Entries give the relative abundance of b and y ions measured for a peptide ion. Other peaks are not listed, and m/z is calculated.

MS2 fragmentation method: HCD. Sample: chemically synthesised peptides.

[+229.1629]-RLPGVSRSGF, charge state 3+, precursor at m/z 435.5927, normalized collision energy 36
166.086 639 y1
193.639 959 b1++
223.108 260 y2
250.181 120 b2++
298.708 30 b3++
310.140 60 y3
326.674 20 y6++
327.218 160 b4++
376.753 210 b5++
386.271 100 b1
403.711 280 y8++
420.269 230 b6++
460.253 20 y9++
466.241 80 y4
553.273 999 y5
652.341 390 y6
709.363 829 y7
806.416 529 y8
919.500 90 y9

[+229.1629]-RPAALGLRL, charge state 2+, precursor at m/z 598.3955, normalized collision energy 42
132.102 40 y1
288.203 80 y2
313.203 50 b4++
369.745 60 b5++
386.271 709 b1
398.256 250 b6++
401.287 30 y3
405.763 10 y8++
454.798 160 b7++
458.309 70 y4
483.324 10 b2
532.848 290 b8++
554.361 70 b3
571.393 40 y5
625.398 80 b4
642.430 40 y6
713.467 40 y7
738.482 50 b5
795.504 190 b6
810.520 999 y8
908.588 190 b7

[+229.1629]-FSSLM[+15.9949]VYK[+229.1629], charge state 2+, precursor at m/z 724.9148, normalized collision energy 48
376.276 759 y1
377.239 879 b1
464.271 739 b2
539.339 569 y2
551.303 999 b3
638.407 200 y3
664.387 589 b4
811.422 20 b5

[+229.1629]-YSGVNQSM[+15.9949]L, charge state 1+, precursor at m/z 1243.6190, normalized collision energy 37
279.137 10 y2
366.169 30 y3
393.234 609 b1
480.266 440 b2
537.287 999 b3
636.355 659 b4
750.398 699 b5
878.457 440 b6
965.489 270 b7

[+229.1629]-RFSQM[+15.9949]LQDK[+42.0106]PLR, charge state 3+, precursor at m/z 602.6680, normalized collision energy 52
175.119 999 y1
193.132 20 y3++
193.639 180 b1++
267.173 90 b2++
288.203 70 y2
310.690 130 b3++
374.719 250 b4++
385.256 420 y3
386.271 150 b1
448.237 40 b5++
533.340 30 b2
555.361 669 y4
620.372 260 b3
670.388 90 y5
748.430 100 b4
798.447 90 y6
911.531 40 y7

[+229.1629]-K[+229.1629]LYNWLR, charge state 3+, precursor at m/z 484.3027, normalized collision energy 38
175.119 599 y1
288.203 40 y2
294.218 140 b1++
350.760 100 b2++
432.291 210 b3++
474.282 50 y3
489.313 999 b4++
582.352 330 b5++
587.428 30 b1
588.325 70 y4
638.895 120 b6++
700.512 10 b2
751.389 70 y5
864.473 80 y6
977.618 40 b4

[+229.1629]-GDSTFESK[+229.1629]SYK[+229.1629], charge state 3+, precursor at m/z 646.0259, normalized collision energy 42
287.192 160 b1
376.276 789 y1
402.219 999 b2
489.251 180 b3
492.318 80 y4++
535.834 380 y5++
539.339 310 y2
590.298 370 b4
600.355 110 y6++
626.371 579 y3
655.853 170 b8++
673.890 70 y7++
699.369 150 b9++
724.414 80 y8++
737.367 220 b5
767.930 290 y9++
825.443 80 y10++
866.409 460 b6
953.441 170 b7
1070.661 70 y5

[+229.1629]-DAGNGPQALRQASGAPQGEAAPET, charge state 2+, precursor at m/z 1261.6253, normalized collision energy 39
120.066 20 y1
249.108 90 y2
345.197 819 b1
346.161 759 y3
416.234 240 b2
417.198 100 y4
473.256 190 b3
587.299 370 b4
644.320 240 b5
704.878 60 b12++
741.373 40 b6
748.394 70 b13++
776.905 190 b14++
812.424 350 b15++
860.950 70 b16++
869.431 220 b7
899.411 40 y9
924.979 260 b17++
940.469 180 b8
953.490 240 b18++
1018.011 999 b19++
1053.553 619 b9
1054.012 260 y22++
1089.048 260 b21++
1089.530 150 y23++
1202.096 30 b23++
1209.654 90 b10
1408.749 40 b12
1469.698 20 y15
1552.803 40 b14
1582.782 20 y16
1623.840 110 b15
1848.951 10 b17
1878.930 20 y19

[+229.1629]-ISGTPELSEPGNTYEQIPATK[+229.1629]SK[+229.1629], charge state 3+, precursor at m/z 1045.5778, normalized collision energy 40
343.254 220 b1
376.276 110 y1
430.286 130 b2
461.310 30 y4++
463.308 140 y2
487.308 170 b3
496.829 20 y5++
545.355 370 y6++
588.355 639 b4
601.897 40 y7++
730.448 10 y9++
811.980 10 y10++
814.451 470 b6
820.566 100 y3
921.613 120 y4
927.535 230 b7
992.650 80 y5
996.562 100 y14++
1014.567 220 b8
1089.703 999 y6
1143.609 480 b9
1202.787 90 y7
1297.684 20 b11
1330.846 30 y8
1411.727 20 b12
1459.888 30 y9
1512.774 10 b13
1622.952 10 y10